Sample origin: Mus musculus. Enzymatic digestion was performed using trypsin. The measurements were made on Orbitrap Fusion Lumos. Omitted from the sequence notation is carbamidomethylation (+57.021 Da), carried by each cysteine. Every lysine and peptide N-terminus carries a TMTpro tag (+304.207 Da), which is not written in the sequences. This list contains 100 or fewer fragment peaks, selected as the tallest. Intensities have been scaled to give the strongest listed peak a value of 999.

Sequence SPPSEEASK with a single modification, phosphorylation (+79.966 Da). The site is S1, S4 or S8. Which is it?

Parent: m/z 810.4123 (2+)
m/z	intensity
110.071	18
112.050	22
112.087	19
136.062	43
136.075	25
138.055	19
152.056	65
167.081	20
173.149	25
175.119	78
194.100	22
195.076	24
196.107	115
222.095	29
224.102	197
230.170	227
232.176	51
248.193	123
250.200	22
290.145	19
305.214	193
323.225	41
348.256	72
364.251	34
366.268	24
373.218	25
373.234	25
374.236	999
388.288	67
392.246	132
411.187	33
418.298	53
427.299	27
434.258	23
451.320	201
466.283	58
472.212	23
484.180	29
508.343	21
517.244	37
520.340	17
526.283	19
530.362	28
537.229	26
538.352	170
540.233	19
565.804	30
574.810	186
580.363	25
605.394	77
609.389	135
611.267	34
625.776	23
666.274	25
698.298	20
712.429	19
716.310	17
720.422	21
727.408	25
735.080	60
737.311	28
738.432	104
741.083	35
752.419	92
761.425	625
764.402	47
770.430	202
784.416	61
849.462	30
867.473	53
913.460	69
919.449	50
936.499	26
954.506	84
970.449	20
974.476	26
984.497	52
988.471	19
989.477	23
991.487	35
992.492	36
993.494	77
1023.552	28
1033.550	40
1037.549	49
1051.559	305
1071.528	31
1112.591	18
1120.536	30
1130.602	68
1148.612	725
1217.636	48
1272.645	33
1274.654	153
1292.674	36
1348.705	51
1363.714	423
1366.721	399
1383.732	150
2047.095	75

ion(s): y8(2+) at 574.810, y7 at 1051.559 and y8 at 1148.612 | fits: S1 | does not fit: S4. The site that agrees with y8(2+) at 574.810, y7 at 1051.559 and y8 at 1148.612 is S1 and not S8. The peptide is S[Phospho]PPSEEASK; the site is S1.

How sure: near certain
Fragment ions: tag ion (305.214), internal-PPSE (411.187), y1 (451.320), b1 (472.212), y2-H2O (520.340), y7(2+) (526.283), y2 (538.352), internal-PPSEE (540.233), y8-H2O(2+) (565.804), y8(2+) (574.810), y3 (609.389), internal-PPSEEA (611.267), y4-H2O (720.422), y4 (738.432), p-H3PO4(2+) (761.425), b5-H3PO4 (784.416), y5-H2O (849.462), y5 (867.473), b6-H3PO4 (913.460), y6-H2O (936.499), y6 (954.506), b7-H3PO4 (984.497), y7-H2O (1033.550), y7 (1051.559), b8-H3PO4 (1071.528), y8-H2O (1130.602), y8 (1148.612)